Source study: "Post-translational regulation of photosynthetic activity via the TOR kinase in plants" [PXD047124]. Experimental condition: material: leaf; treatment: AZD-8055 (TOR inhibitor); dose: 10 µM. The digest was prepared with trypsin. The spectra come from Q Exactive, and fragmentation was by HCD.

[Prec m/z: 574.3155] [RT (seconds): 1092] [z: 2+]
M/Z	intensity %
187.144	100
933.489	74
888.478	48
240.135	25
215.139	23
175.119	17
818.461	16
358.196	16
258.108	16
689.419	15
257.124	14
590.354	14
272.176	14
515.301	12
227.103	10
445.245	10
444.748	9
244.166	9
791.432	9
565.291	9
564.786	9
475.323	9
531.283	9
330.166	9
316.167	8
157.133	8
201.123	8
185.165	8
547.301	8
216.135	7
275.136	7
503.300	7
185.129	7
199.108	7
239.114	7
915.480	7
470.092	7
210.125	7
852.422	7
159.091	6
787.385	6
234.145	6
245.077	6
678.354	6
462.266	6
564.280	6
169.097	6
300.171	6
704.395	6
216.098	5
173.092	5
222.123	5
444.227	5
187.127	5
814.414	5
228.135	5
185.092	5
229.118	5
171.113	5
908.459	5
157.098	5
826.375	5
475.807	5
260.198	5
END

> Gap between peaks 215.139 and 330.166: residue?
The gap amounts to 115.027; the matching residue is aspartate (D) at residue mass 115.027.

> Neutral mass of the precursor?
Multiplying (m/z − 1.00728) by 2 gives a neutral mass of 1146.616 Da.

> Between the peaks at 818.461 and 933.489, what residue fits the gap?
A gap of 115.028 fits aspartate (D), residue mass 115.027.

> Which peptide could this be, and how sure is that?
TLDEVDSKLK (99%)

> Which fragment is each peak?
187.14 -> a2, 933.49 -> y8, 215.14 -> b2, 818.46 -> y7, 689.42 -> y6, 590.35 -> y5, 475.32 -> y4, 330.17 -> b3, 915.48 -> y8-H2O, 260.20 -> y2

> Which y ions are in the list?
y2, y4, y5, y6, y7 and y8.

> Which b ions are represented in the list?
b2 and b3.

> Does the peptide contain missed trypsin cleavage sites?
Number missed: 1, directly after K8.

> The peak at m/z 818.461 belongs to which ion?
Peak at m/z 818.461, assigned y7: the last 7 residues (EVDSKLK), charge 1+.